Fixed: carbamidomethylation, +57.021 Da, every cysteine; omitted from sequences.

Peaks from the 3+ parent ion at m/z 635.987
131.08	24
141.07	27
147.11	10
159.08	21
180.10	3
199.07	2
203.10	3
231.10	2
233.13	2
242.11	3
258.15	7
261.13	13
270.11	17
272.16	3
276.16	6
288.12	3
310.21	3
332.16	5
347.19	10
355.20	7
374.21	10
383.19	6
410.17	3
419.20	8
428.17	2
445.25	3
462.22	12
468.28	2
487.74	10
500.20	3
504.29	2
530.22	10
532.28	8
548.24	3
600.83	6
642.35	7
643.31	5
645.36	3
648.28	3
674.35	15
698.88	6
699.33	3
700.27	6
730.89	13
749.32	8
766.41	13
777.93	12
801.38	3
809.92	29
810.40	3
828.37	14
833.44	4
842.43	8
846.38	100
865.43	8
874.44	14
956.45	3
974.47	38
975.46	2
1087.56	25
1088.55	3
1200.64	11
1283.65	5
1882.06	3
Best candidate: GTESALM(ox)IIKPTADDAEK
Probability: 0.99
Monoisotopic mass: 1904.9401 Da; Bond coverage: 15 of 17; Residues whose order the peaks leave open: G1-T2, A13-D14
Identified fragments:
141.07  b2-H2O
147.11  y1
159.08  b2
203.10  TE-CO internal
231.10  TE internal
233.13  LM(ox)-CO internal
258.15  y2-H2O
261.13  LM(ox) internal
270.11  b3-H2O
272.16  SAL internal
276.16  y2
288.12  b3
332.16  ALM(ox) internal
347.19  y3
374.21  LM(ox)I internal
419.20  SALM(ox) internal
428.17  b5-H2O
445.25  ALM(ox)I internal
462.22  y4
487.74  y9++
500.20  PTADD internal
600.83  y11++
642.35  y12-CH4SO++
648.28  y6
674.35  y12++
730.89  y13++
749.32  y7
766.41  y14++
777.93  y15-CH4SO++
801.38  b8-H2O
809.92  y15++
828.37  y8-H2O
846.38  y8
865.43  y16-H2O++
874.44  y16++
956.45  y9-H2O
974.47  y9
1087.56  y10
1200.64  y11

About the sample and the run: Organism(s): Sordaria macrospora. The sample: strain: R19027 (wild type); genotype: wild type; genome: PRJNA391581; material: mycelium; time: 7 days; medium: BMM liquid medium; method: trypsin digestion, pH 8. The peptides result from digestion with trypsin.